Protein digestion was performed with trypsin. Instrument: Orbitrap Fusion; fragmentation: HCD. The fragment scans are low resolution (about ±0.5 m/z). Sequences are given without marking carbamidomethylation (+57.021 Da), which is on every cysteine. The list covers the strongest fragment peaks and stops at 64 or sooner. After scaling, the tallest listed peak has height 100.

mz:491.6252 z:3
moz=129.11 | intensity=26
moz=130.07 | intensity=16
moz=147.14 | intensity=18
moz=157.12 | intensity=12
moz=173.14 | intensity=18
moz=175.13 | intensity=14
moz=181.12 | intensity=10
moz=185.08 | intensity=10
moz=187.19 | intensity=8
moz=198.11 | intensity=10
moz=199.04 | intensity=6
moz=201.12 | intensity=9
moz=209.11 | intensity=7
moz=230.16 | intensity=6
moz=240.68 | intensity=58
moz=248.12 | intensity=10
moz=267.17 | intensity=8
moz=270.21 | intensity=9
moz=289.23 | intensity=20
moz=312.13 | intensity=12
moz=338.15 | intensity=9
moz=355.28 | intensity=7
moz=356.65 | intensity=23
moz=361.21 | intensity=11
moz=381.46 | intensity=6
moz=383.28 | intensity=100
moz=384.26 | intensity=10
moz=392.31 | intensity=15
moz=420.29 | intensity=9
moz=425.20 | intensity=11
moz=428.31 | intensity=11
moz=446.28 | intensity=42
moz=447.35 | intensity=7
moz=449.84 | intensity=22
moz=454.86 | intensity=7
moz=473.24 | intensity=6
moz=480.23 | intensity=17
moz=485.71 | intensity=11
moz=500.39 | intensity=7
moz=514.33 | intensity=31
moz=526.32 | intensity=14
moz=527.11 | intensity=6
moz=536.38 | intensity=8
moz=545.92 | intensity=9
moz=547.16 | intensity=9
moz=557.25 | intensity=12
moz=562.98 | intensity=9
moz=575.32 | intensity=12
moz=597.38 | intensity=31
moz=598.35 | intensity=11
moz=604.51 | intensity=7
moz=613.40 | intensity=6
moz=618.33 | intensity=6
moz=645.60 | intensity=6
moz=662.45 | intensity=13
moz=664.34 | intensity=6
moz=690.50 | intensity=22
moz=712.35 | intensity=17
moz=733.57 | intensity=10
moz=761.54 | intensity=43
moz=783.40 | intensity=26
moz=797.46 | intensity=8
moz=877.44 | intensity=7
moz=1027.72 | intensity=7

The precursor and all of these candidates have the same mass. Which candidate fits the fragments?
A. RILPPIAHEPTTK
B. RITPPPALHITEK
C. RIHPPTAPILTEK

A; RILPPIAHEPTTK.

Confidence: 0.99
Fragment assignments: 129.11 [a1 or y1-H2O]; 147.14 [y1]; 175.13 [y3 2+]; 230.16 [y2-H2O]; 240.68 [b4 2+]; 248.12 [y2]; 270.21 [b2]; 289.23 [b5 2+]; 355.28 [a3]; 356.65 [y6 2+]; 381.46 [b7 2+]; 383.28 [b3]; 384.26 [b3 M+1]; 392.31 [y7 2+]; 428.31 [y4-H2O]; 446.28 [y4]; 447.35 [y4 M+1]; 449.84 [b8 2+]; 480.23 [b4]; 485.71 [parent-H2O 3+]; 514.33 [b9 2+]; 545.92 [y10 2+]; 562.98 [b10 2+]; 575.32 [y5]; 604.51 [b11-H2O 2+]; 613.40 [b11 2+]; 690.50 [b6]; 712.35 [y6]; 761.54 [b7]; 783.40 [y7]; 1027.72 [b9]